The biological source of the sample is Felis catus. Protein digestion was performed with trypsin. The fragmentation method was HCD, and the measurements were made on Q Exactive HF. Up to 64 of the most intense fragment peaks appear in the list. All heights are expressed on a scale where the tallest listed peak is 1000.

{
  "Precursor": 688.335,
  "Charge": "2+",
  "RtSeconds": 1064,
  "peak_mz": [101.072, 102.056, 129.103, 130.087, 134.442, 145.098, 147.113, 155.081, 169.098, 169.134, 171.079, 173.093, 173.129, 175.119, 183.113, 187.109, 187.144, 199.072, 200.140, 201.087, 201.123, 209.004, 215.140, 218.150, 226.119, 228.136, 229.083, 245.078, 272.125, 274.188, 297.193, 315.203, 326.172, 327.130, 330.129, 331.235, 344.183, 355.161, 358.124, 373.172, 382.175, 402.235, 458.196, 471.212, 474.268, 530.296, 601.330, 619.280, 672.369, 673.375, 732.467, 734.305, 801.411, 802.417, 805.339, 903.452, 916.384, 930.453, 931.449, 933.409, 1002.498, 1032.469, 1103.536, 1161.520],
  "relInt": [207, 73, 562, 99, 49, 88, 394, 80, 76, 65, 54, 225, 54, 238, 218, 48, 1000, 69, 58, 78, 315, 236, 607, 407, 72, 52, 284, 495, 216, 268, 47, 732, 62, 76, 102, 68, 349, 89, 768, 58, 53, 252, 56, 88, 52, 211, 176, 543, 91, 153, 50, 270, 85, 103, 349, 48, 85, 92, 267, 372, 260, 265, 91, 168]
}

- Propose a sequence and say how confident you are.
  TLEVQADGGSNER [99%]

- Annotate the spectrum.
  101.072 -> imm(Q) | 102.056 -> imm(E) | 175.119 -> y1 | 187.144 -> a2 | 215.140 -> b2 | 326.172 -> b3-H2O | 344.183 -> b3 | 458.196 -> y9-H2O++ | 619.280 -> y6 | 734.305 -> y7 | 805.339 -> y8 | 916.384 -> y9-NH3 | 933.409 -> y9 | 1032.469 -> y10 | 1161.520 -> y11

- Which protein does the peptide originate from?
  RanBD1 domain-containing protein (NUP50, A0ABI7Z2S9), residues 323 to 335.

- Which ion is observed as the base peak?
  The ion observed at m/z 187.144 is a2. It represents the first 2 residues (TL), charge 1+, minus CO.